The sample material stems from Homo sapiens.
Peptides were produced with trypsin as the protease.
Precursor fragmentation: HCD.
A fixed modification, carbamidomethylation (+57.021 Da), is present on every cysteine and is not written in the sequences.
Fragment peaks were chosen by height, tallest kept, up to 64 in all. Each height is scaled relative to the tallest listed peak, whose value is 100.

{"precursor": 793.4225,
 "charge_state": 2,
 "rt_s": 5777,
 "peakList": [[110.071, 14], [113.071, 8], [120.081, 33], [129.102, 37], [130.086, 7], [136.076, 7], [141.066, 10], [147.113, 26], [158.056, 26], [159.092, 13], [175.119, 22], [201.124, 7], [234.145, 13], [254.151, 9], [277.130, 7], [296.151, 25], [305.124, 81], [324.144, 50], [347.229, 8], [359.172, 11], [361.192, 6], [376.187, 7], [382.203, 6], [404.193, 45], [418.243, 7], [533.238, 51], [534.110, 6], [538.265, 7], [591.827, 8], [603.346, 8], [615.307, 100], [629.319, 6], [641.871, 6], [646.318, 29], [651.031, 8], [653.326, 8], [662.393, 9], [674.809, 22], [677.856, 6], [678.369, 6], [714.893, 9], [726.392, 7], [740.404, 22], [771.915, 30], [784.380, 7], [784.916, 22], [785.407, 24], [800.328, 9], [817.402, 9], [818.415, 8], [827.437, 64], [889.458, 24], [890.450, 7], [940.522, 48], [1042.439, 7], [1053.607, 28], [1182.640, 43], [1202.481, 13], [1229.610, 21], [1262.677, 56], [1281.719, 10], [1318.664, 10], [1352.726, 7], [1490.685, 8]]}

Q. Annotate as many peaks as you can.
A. 305.124: b2, 827.437: y7, 533.238: b4, 940.522: y8, 404.193: b3, 1182.640: y10, 129.102: y1-H2O, 120.081: F immonium, 646.318: b5, 1053.607: y9, 158.056: b1, 147.113: y1, 740.404: y6, 110.071: H immonium, 234.145: y2, 1281.719: y11, 714.893: y12 2+, 347.229: y3, 603.346: y5, 591.827: y10 2+, 277.130: a2, 376.187: int(FVE), 201.124: int(IS), 130.086: y1-NH3

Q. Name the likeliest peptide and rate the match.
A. {"(carb)-NFVELISHQQLSK": "99%"}

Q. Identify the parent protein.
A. Testis-expressed protein 10 (TEX10, Q9NXF1), residues 185 to 197.

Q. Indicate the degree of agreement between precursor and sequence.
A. Error +2.8 ppm vs. calculated m/z 793.4203.